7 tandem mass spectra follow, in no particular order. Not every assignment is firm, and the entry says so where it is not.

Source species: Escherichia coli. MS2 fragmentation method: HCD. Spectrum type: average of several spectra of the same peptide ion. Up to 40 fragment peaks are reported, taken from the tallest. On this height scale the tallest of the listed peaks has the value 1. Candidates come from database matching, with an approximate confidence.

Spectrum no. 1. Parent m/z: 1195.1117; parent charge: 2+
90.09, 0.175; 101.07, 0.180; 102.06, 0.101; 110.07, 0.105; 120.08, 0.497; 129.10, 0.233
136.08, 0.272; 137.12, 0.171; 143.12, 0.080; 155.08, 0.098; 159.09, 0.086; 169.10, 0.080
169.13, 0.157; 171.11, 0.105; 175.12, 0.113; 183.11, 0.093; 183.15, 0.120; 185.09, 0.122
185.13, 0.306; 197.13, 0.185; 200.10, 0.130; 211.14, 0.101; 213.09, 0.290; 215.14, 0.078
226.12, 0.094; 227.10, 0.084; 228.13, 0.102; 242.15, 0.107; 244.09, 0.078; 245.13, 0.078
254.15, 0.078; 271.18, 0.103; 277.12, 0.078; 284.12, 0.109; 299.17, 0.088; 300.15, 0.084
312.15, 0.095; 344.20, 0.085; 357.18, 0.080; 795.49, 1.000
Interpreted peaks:
185.13 y_1
795.49 y_7
200.10 b_3
299.17 b_4
271.18 a_4
228.13 int(AGV)
284.12 int(ADP)
300.15 int(VEA)
357.18 int(AGVE)
102.06 imm(E)
120.08 imm(F)
What it could be:
#1 AAGVETEVFFEVEADPTLSIVR[+10.0083] (confidence 0.60)

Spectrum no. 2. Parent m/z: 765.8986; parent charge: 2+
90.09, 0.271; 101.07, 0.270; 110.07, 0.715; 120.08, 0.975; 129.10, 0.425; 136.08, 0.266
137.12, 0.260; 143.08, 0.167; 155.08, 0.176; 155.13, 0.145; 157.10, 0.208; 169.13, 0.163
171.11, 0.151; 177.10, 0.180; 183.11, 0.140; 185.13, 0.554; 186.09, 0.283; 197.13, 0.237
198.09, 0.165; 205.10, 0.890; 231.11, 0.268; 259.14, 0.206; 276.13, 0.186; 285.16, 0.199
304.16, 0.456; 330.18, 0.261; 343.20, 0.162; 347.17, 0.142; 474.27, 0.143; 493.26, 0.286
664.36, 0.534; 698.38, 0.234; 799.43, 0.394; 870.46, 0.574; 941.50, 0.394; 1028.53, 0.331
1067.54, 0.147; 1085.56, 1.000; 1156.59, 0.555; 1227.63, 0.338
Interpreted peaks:
185.13 y_1
343.20 y_3
698.38 y_6
799.43 y_7
870.46 y_8
941.50 y_9
1028.53 y_10
1085.56 y_11
1156.59 y_12
1227.63 y_13
205.10 b_2
304.16 b_3
1067.54 y_11-H2O
177.10 a_2
129.10 int(GV-CO)
143.08 int(AA)
157.10 int(GV)
171.11 int(VA)
186.09 int(QG)
101.07 imm(Q)
120.08 imm(F)
What it could be:
#1 FGVAAGSAATLNQGTR[+10.0083] (confidence 0.99)
Intensity explained: 65%; Order not shown by the fragments: F1-G2, L11-Q13, G14-T15

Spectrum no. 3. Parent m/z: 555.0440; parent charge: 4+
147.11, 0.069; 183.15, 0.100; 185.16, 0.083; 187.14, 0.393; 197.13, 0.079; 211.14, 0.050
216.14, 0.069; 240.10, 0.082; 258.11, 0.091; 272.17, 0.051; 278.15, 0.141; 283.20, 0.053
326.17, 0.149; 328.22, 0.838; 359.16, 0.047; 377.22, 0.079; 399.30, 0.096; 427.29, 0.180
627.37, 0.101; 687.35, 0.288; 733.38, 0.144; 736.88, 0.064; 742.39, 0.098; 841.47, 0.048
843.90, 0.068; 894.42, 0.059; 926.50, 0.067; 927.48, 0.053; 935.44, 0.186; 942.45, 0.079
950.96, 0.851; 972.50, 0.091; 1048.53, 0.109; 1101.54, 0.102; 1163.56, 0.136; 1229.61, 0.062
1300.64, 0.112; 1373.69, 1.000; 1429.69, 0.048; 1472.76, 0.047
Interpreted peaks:
733.38 y_6
935.44 y_8
1048.53 y_9
1163.56 y_10
1373.69 y_12
687.35 y_12²⁺
1472.76 y_13
736.88 y_13²⁺
326.17 int(PID)
328.22 int(TIL)
427.29 int(TILV)
What it could be:
#1 M[+15.9949]NRTILVPIDISDSELTQR (confidence 0.90)
Intensity explained: 49%; Order not shown by the fragments: M1-L6, P8-I9, S12-D13, S14-R19

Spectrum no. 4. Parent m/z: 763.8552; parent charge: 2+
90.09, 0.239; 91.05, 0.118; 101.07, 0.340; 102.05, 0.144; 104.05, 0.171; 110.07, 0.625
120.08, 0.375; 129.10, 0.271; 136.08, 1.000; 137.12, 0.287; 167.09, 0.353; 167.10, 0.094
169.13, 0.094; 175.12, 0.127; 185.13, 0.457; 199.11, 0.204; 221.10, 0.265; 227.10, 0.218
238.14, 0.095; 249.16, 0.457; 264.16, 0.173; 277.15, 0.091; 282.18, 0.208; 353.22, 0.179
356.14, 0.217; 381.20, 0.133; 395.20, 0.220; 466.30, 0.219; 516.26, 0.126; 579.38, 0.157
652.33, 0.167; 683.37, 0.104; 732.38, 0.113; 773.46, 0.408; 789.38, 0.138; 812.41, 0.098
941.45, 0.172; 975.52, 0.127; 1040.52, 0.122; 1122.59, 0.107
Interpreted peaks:
185.13 y_1
683.37 y_5
812.41 y_6
941.45 y_7
1040.52 y_8
101.07 imm(Q)
102.05 imm(E)
104.05 imm(M)
What it could be:
#1 MPEEVEELEQQR[+10.0083] (confidence 0.90)
Intensity explained: 17%; Order not shown by the fragments: M1-E4, L8-Q11

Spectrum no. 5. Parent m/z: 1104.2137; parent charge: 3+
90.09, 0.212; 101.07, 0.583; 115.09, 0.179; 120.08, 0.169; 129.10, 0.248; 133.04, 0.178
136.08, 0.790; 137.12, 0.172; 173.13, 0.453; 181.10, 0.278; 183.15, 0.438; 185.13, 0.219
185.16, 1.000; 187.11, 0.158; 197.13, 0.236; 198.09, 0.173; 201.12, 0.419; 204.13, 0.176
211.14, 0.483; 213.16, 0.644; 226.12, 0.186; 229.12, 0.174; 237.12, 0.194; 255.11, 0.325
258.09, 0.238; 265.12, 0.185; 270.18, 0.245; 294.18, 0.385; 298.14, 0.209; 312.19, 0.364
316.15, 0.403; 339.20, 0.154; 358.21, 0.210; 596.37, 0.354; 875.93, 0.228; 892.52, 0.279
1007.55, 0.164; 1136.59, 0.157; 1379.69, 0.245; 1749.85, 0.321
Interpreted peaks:
892.52 y_7
1007.55 y_8
1136.59 y_9
1379.69 y_11
213.16 b_2
270.18 b_3
137.12 y_1-H2O
339.20 b_4-H2O
185.16 a_2
294.18 int(PLT-H2O)
312.19 int(PLT)
101.07 imm(Q)
136.08 imm(Y)
What it could be:
#1 IVGSQPLTYGQSITDPC[+58.0055]LGWEDTER[+10.0083]LVEK[+8.0142] (confidence 0.90)
Intensity explained: 42%; Order not shown by the fragments: I1-V2, S4-L18, G19-W20, T23-K29

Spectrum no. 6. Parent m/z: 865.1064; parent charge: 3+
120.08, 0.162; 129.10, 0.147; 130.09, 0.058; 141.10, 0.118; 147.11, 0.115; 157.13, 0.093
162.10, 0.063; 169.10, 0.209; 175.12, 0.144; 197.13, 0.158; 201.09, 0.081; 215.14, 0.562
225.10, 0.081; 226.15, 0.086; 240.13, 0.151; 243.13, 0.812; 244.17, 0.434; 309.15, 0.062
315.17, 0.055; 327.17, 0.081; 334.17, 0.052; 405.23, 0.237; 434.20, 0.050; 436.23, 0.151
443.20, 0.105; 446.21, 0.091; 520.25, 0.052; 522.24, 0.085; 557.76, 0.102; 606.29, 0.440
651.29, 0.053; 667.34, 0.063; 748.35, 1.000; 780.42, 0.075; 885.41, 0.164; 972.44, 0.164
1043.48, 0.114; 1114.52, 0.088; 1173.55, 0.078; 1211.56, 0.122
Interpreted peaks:
175.12 y_1
405.23 y_3
520.25 y_4
651.29 y_5
748.35 y_6
885.41 y_7
443.20 y_7²⁺
972.44 y_8
1043.48 y_9
522.24 y_9²⁺
1114.52 y_10
557.76 y_10²⁺
1211.56 y_11
606.29 y_11²⁺
434.20 y_7-H2O²⁺
141.10 int(PA-CO)
169.10 int(PA)
201.09 int(EA)
215.14 int(LE-CO)
225.10 int(SH)
240.13 int(PAA)
243.13 int(LE)
327.17 int(PAAS)
What it could be:
#1 GLPANVRTM[+15.9949]LEALPAASHPMDVMR (confidence 0.90)
Intensity explained: 72%; Order not shown by the fragments: G1-L13, V22-M23

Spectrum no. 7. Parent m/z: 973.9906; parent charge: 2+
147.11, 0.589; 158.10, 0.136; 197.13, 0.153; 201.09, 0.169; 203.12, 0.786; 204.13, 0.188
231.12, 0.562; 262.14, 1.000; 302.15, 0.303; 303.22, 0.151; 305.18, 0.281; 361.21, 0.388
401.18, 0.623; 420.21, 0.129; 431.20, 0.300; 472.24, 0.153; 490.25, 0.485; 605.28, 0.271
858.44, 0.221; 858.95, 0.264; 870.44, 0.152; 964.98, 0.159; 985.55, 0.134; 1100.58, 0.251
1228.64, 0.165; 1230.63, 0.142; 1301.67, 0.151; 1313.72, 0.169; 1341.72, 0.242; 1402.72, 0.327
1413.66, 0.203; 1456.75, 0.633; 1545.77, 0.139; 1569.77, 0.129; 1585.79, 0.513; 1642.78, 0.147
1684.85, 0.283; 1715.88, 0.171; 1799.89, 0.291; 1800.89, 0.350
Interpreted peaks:
147.11 y_1
262.14 y_2
361.21 y_3
490.25 y_4
605.28 y_5
231.12 b_2
302.15 b_3
431.20 b_4
985.55 b_9
1100.58 b_10
472.24 y_4-H2O
203.12 a_2
964.98 precursor-H2O²⁺
201.09 int(AE)
401.18 int(RDQ[+0.9840])
What it could be:
#1 MVAELTALRDQ[+0.9840]IDEVDK (confidence 0.99)
Intensity explained: 52%; Order not shown by the fragments: M1-V2, L5-R9, Q11-I12